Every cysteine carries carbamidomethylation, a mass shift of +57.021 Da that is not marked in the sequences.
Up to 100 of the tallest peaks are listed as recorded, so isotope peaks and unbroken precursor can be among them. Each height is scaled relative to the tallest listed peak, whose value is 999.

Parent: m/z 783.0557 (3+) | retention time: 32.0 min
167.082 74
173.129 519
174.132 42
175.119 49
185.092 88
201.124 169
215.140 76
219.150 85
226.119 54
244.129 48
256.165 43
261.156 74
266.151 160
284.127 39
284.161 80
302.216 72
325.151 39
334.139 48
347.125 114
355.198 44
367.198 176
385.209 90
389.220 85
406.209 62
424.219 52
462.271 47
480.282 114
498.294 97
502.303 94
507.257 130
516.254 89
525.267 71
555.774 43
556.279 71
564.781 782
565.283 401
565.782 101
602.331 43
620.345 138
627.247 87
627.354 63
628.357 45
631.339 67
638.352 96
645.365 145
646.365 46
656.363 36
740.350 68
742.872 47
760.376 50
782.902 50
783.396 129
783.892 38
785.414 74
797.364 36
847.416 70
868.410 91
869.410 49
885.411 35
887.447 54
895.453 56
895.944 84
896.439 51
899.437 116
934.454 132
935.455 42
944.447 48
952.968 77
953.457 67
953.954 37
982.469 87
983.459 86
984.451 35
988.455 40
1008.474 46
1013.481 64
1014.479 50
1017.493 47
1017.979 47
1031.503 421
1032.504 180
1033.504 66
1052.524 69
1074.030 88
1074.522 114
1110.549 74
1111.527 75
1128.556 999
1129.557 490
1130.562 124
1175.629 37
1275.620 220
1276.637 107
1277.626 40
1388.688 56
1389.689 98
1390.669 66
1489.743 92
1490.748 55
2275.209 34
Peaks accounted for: y2 +NK (261.156) | y4 +GA (389.220) | y5 +L (502.303) | y6 +E (631.339) | y7 +E (760.376) | y8 +S (847.416) | y8++ (424.219) | y9 +S (934.454) | y10 +P (1031.503) | y10++ (516.254) | y11 +P (1128.556) | y11++ (564.781) | y12 +F (1275.620) | y13 +L (1388.688) | y2-NH3 (244.129) | y10-H2O (1013.481) | y10-H2O++ (507.257) | y11-H2O (1110.549) | y11-NH3 (1111.527) | y11-H2O++ (555.774) | y11-NH3++ (556.279) | b8-CH4SO (895.453) | internal PS-H2O (167.082) | internal PS (185.092) | y11++ 13C (565.283) | y11++ 13C2 (565.782) | y9 13C (935.455) | y10-H2O 13C (1014.479) | y10 13C (1032.504) | y10 13C2 (1033.504) | y11 13C (1129.557) | y11 13C2 (1130.562)
Suggested sequence: WVSVGM[Oxidation]WPLFPPSSEELGANK (0.60); or W[Oxidation]VSVGMWPLFPPSSEELGANK (0.20); or WVSVGMW[Oxidation]PLFPPSSEELGANK (0.10); or WVSVGMWP[Oxidation]LFPPSSEELGANK (0.10)
Measured neutral mass: 2346.145 Da

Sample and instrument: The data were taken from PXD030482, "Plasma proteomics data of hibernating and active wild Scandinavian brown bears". The biological material was derived from Ursus arctos arctos. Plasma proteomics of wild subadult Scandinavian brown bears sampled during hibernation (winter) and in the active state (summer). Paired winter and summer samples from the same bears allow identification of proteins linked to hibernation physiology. Recorded for this sample: material: blood plasma (EDTA); extract: 50K MWCO filter permeate. The proteins underwent trypsin digestion. The instrument in this experiment was Q Exactive HF; ions were fragmented by HCD.